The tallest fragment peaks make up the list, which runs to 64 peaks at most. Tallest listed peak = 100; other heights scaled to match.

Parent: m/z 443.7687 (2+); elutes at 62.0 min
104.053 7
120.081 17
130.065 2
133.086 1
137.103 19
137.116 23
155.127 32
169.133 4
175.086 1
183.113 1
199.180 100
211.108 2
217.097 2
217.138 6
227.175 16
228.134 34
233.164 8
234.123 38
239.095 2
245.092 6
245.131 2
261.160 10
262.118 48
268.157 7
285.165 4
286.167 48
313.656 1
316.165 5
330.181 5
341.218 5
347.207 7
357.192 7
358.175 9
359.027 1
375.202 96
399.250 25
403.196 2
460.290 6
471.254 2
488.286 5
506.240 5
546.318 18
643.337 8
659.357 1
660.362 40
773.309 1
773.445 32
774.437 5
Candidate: LLNFLMK(+8) - near certain
PTMs: a heavy SILAC label on K7
Formula: C36[13C]6H71N7[15N]2O9S
Theoretical neutral mass: 885.5237 Da
Share of listed intensity explained: 88%
Bond coverage: 6 of 6
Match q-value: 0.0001
Protein: DNA-dependent protein kinase catalytic subunit (PRKDC, P78527)
Position in protein: 2215-2221
Species: Homo sapiens
Measured neutral mass: 885.523 Da
Residues whose order the peaks leave open: none
Peak labels:
104.053 7 imm. M
120.081 17 imm. F
130.065 2 unknown
133.086 1 unknown
137.103 19 unknown
137.116 23 y(1)-H2O
155.127 32 y(1)
169.133 4 unknown
175.086 1 unknown
183.113 1 unknown
199.180 100 a(2)
211.108 2 unknown
217.097 2 unknown
217.138 6 internal LM-CO
227.175 16 b(2)
228.134 34 internal LN
233.164 8 internal FL-CO
234.123 38 internal NF-CO
239.095 2 unknown
245.092 6 unknown
245.131 2 internal LM
261.160 10 internal FL
262.118 48 internal NF
268.157 7 y(2)-H2O
285.165 4 unknown
286.167 48 y(2)
313.656 1 unknown
316.165 5 unknown
330.181 5 unknown
341.218 5 b(3)
347.207 7 unknown
357.192 7 unknown
358.175 9 unknown
359.027 1 unknown
375.202 96 internal LNF
399.250 25 y(3)
403.196 2 unknown
460.290 6 a(4)
471.254 2 b(4)-NH3
488.286 5 b(4)
506.240 5 internal NFLM
546.318 18 y(4)
643.337 8 y(5)-NH3
659.357 1 unknown
660.362 40 y(5)
773.309 1 unknown
773.445 32 y(6)
774.437 5 unknown

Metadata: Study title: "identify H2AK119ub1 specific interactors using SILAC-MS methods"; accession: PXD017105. The sample analysed here came from Homo sapiens. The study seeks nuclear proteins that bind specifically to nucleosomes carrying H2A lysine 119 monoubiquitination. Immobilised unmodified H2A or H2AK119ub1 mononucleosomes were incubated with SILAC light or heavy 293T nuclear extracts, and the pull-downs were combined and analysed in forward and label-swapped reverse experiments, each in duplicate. Digestion: trypsin. Instrument used: Q Exactive. Fragmentation used: HCD.